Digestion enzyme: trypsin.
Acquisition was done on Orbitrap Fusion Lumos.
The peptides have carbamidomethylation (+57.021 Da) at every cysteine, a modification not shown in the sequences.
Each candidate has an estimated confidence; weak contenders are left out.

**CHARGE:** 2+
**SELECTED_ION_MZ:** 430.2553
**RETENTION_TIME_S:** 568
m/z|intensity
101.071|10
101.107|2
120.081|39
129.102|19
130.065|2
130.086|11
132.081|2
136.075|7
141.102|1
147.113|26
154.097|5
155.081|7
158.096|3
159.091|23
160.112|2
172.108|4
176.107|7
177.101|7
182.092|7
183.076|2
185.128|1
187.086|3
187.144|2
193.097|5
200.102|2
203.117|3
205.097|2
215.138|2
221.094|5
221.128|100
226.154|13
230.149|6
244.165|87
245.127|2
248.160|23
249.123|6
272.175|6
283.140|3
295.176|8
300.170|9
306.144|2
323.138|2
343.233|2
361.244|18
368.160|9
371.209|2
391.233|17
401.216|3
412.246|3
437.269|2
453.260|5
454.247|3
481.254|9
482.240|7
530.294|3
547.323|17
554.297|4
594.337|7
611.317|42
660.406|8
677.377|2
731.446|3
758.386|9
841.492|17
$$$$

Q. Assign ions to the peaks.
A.
147.113,y1+
248.160,y2+
361.244,y3+
547.323,y4+
660.406,y5+
731.446,y6+
200.102,b2+
129.102,y1-H2O+
130.086,y1-NH3+
230.149,y2-H2O+
343.233,y3-H2O+
530.294,y4-NH3+
182.092,b2-H2O+
183.076,b2-NH3+
295.176,b3-H2O+
481.254,b4-H2O+
482.240,b4-NH3+
594.337,b5-H2O+
101.071,a1+
172.108,a2+
371.209,int. ALW
401.216,int. WLT
101.107,imm(K)
159.091,imm(W)

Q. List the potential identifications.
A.
1. QALWLTK (confidence 0.99)
Probable co-eluting peptide: TFGYFPK, charge 2, m/z 430.22; its peaks: y2+ 244.165, b2+ 249.123, b3+ 306.144, y3+ 391.233, y4+ 554.297, y5+ 611.317, y6+ 758.386